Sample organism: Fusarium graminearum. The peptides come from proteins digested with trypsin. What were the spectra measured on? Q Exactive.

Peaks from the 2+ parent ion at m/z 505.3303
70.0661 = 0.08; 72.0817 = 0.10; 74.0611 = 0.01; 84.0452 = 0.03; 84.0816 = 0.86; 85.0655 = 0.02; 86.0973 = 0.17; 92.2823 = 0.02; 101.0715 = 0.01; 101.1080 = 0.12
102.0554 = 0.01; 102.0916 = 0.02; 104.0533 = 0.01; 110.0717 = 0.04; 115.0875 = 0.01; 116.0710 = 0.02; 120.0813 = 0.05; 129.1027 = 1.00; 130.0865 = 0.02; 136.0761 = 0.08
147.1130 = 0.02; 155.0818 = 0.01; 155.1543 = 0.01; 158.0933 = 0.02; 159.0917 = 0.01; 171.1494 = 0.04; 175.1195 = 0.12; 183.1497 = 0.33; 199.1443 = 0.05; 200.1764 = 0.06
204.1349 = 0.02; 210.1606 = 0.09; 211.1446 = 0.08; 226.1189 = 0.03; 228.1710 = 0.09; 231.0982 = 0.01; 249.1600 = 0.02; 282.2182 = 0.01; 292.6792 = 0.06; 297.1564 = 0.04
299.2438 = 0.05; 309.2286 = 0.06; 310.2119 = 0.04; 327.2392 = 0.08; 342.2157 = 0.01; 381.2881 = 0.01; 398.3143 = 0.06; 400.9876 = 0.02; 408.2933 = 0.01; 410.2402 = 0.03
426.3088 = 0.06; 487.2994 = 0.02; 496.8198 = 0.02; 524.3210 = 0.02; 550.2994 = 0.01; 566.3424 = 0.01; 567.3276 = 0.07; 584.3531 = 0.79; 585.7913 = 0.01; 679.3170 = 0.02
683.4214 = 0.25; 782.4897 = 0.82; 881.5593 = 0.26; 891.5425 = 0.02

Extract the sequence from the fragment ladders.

The precursor has m/z 505.3303 and charge 2+, which gives a neutral mass of 1008.646 Da.

From the C-terminus, the y series, with water plus one proton (19.018) as its origin:
y1 175.1195: +156.1017 = R
y ion 487.2994: +312.1799 = residues left unassigned
y ion 584.3531: +97.0537 = P
y ion 683.4214: +99.0683 = V
y ion 782.4897: +99.0683 = V
y ion 881.5593: +99.0696 = V
From the last y ion to the whole peptide (MH+): 128.09 = K

Beginning at a proton (1.007), read the b ions from the N-terminus:
b2 228.1710: +227.1637 = a gap, perhaps K + V
b3 327.2392: +99.0682 = V
b4 426.3088: +99.0696 = V

Partial sequence: KVVVP{312.1799}R.

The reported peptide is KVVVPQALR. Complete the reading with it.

Gap 312.1799 -> QAL (312.180)
Calculated mass 1008.644 Da; observed 1008.646 Da.

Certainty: confident, 99%
Peak annotations: Imm-K-NH3 = 84.0816; y7 = 782.4897; y5 = 584.3531; y8 = 881.5593; y6 = 683.4214; Imm-L/I = 86.0973; a1 = 101.1080; y1 = 175.1195; Imm-V = 72.0817; b2 = 228.1710; b2-H2O = 210.1606; b3 = 327.2392; Imm-P = 70.0661; b2-NH3 = 211.1446; y5-NH3 = 567.3276; a4 = 398.3143; a2 = 200.1764; b4 = 426.3088; y5 2+ = 292.6792; b3-H2O = 309.2286; a3 = 299.2438; internal VV = 199.1443; b3-NH3 = 310.2119; internal VV-CO = 171.1494; internal PQA = 297.1564; internal PQAL = 410.2402; internal PQ = 226.1189; Imm-Q-NH3 = 84.0452; precursor-NH3 2+ = 496.8198; y4 = 487.2994; y1-NH3 = 158.0933; Imm-Q = 101.0715; b4-H2O = 408.2933; y6 2+ = 342.2157